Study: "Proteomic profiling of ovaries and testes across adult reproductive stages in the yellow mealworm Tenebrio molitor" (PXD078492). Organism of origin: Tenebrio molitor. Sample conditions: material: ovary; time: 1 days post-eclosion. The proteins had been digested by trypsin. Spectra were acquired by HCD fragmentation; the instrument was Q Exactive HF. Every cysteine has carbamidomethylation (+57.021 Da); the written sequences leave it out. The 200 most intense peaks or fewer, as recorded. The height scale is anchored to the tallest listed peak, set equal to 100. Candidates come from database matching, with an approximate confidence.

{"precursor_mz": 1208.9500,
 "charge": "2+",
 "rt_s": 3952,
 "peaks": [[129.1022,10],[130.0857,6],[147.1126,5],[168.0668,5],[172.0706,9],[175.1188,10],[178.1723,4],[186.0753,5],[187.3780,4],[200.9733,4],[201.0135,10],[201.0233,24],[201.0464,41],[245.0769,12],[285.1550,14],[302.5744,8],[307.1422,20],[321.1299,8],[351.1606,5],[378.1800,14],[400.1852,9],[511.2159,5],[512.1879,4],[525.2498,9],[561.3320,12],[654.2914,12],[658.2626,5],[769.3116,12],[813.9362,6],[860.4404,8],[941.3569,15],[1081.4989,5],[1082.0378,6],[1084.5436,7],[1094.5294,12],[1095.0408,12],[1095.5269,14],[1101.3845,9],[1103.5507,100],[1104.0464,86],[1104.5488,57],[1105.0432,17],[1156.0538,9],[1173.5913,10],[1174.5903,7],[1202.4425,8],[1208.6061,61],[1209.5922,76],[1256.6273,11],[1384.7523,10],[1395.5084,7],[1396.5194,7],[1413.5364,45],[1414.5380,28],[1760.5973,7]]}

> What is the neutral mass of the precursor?
(m/z − 1.00728) × 2 = 2415.885 Da.

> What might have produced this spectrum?
NGLDEEGCEPNTCGDDEFACK
P(correct): 0.99

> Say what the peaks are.
y1 at 147.11, y2 at 307.14, y3 at 378.18, y4 at 525.25, y5 at 654.29, y6 at 769.31, y8 at 941.36, y9 at 1101.38, y10 at 1202.44, y12 at 1413.54, b2 at 172.07, b3 at 285.16, b4 at 400.19, b6 at 658.26, y1-H2O at 129.10, y1-NH3 at 130.09, y12-H2O at 1395.51, y12-NH3 at 1396.52, b5-H2O at 511.22, b5-NH3 at 512.19, y12 M+1 at 1414.54